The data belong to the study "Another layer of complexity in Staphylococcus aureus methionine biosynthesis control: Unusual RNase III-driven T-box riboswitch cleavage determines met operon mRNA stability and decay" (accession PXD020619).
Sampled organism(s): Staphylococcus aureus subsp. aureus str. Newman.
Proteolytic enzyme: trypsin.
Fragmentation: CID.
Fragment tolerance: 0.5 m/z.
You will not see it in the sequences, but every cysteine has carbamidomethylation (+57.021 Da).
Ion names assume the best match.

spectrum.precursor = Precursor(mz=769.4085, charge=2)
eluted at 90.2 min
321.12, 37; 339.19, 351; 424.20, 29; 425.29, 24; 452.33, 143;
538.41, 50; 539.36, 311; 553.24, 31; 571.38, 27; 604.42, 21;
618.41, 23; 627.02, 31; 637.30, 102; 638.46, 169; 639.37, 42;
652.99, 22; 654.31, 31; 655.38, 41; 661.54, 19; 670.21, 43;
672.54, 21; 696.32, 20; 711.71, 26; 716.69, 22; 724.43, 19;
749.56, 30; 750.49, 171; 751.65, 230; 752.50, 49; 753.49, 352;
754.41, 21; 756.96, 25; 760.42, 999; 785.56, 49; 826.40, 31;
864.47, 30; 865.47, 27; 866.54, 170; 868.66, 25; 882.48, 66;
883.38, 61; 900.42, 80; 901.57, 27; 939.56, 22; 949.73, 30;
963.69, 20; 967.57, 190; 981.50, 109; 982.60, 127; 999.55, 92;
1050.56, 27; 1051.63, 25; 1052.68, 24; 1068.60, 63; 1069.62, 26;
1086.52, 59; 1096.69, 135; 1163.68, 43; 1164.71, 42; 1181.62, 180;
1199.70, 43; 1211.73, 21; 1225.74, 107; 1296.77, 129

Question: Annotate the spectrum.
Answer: [(339.19, "y(3)+"), (424.20, "b(4)-H2O+"), (452.33, "y(4)+"), (539.36, "y(5)+"), (553.24, "b(5)-H2O+"), (571.38, "b(5)+"), (638.46, "y(6)+"), (639.37, "y(6)+ 13C"), (654.31, "b(6)-H2O+"), (655.38, "b(6)-NH3+"), (753.49, "y(7)+"), (754.41, "y(7)+ 13C"), (760.42, "parent-H2O++"), (785.56, "b(7)+"), (866.54, "y(8)+"), (882.48, "b(8)-H2O+"), (900.42, "b(8)+"), (901.57, "b(8)+ 13C"), (967.57, "y(9)+"), (981.50, "b(9)-H2O+"), (982.60, "b(9)-NH3+"), (999.55, "b(9)+"), (1068.60, "b(10)-H2O+"), (1086.52, "b(10)+"), (1096.69, "y(10)+"), (1181.62, "b(11)-H2O+"), (1199.70, "b(11)+"), (1225.74, "y(11)+"), (1296.77, "y(12)+ or b(12)+")]

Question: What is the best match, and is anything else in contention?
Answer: QLAEETIDVSLPGR(+10) (high, 99%)

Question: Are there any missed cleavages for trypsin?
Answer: Missed cleavages: none.

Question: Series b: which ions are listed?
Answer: b5, b7, b8, b9, b10 and b11.

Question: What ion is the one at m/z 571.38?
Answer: The peak at m/z 571.38 belongs to b(5)+, i.e. the first 5 residues (QLAEE), charge 1+.